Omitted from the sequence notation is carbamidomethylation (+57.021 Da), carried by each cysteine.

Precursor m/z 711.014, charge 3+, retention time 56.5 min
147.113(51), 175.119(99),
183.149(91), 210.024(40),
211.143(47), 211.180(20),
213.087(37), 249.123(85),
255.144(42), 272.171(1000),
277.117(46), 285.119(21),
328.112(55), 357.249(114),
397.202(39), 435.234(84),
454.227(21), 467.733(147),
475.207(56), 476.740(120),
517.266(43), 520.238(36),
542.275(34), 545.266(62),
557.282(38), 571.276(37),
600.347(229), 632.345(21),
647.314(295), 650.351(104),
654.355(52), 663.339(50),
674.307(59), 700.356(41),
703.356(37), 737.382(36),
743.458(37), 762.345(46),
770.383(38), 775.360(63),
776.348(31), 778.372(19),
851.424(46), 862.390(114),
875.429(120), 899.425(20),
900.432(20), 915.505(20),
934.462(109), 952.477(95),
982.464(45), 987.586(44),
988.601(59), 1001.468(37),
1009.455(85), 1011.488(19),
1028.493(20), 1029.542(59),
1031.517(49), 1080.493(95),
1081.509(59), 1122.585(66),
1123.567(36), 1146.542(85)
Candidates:
#1 PLGEGPVSNTVAFSTESADPR (confident)
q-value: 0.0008
Taxon: Homo sapiens
Measured neutral mass: 2130.020 Da
Cleavage: one end was not made by the enzyme
What each peak is:
ion	m/z
y1	175.119
a2	183.149
b2	211.143
DP internal	213.087
y2-NH3	255.144
y2	272.171
b4	397.202
b5	454.227
y5	545.266
b7-H2O	632.345
b7	650.351
y6	674.307
b8	737.382
y7	775.360
b9	851.424
y8	862.390
b10-H2O	934.462
b10	952.477
y9	1009.455
y10	1080.493
b12	1122.585

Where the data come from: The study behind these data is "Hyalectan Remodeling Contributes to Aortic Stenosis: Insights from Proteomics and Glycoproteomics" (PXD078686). The sample was taken from Homo sapiens. Experimental condition: material: aortic valve leaflet; extract: 4 M guanidine hydrochloride extract (core matrisome), deglycosylated. Enzyme used for proteolysis: trypsin. Instrument: Q Exactive HF (fragmentation by HCD).